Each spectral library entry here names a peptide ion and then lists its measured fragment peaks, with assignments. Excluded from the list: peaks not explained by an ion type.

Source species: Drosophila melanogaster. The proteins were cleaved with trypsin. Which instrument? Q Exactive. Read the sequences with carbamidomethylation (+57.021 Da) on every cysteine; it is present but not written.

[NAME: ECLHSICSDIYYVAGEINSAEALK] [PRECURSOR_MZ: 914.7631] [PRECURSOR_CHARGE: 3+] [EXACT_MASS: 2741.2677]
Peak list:
102.055: 3% [a1]
110.071: 6% [imm H]
129.066: 4% [int(AG)]
129.103: 4% [y1-18]
130.087: 5% [y1-17]
133.043: 12% [imm C(cam)]
136.076: 83% [imm Y]
147.113: 13% [y1]
299.137: 5% [int(YY-28)]
327.133: 3% [int(YY)]
331.232: 4% [y3]
363.097: 4% [int(CSD)]
460.276: 5% [y4]
531.315: 4% [y5]
608.263: 5% [b10^2]
680.778: 3% [b11-18^2]
732.392: 25% [y7]
845.465: 16% [y8]
974.506: 14% [y9]
1031.539: 100% [y10]
1102.425: 27% [b9]
1201.628: 17% [y12]
1215.505: 35% [b10]
1378.558: 46% [b11]
1541.634: 23% [b12]
Assignment confidence: secure, 99%

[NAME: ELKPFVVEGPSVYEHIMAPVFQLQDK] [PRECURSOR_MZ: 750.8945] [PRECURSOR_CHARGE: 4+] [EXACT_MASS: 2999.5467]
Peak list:
101.070: 11% [imm Q]
102.055: 35% [a1]
110.072: 19% [imm H]
120.081: 45% [imm F]
127.087: 13% [int(GP-28)]
129.102: 39% [y1-18]
136.076: 13% [imm Y]
147.113: 14% [y1]
155.081: 18% [int(GP)]
169.133: 14% [int(PV-28)]
197.128: 12% [int(PV)]
215.139: 15% [a2]
229.118: 18% [int(VE)]
245.129: 25% [int(PF)]
262.139: 10% [y2]
344.195: 30% [int(PFV)]
373.173: 12% [y3-17]
389.215: 8% [int(FQL)]
390.197: 12% [y3]
430.171: 8% [int(YEH)]
443.263: 10% [int(PFVV)]
472.290: 9% [int(KPFV)]
487.771: 28% [y8^2]
503.282: 27% [y4]
597.333: 25% [b5-18]
614.314: 12% [y5-17]
631.337: 16% [y5]
696.404: 100% [b6-18]
713.321: 20% [int(PSVYEH)]
714.421: 86% [b6]
778.408: 83% [y6]
795.487: 25% [b7-18]
813.481: 14% [b7]
856.427: 14% [b15^2]
974.529: 71% [y8]
999.546: 9% [b9]
1001.510: 10% [y17^2]
1005.009: 9% [b18-18^2]
1045.576: 50% [y9]
1176.615: 88% [y10]
1289.681: 18% [y11]
1555.763: 8% [y13]
1718.847: 30% [y14]
2002.013: 73% [y17]
2059.030: 100% [y18]
2171.011: 25% [y19-17]
2188.069: 57% [y19]
Assignment confidence: secure, 99%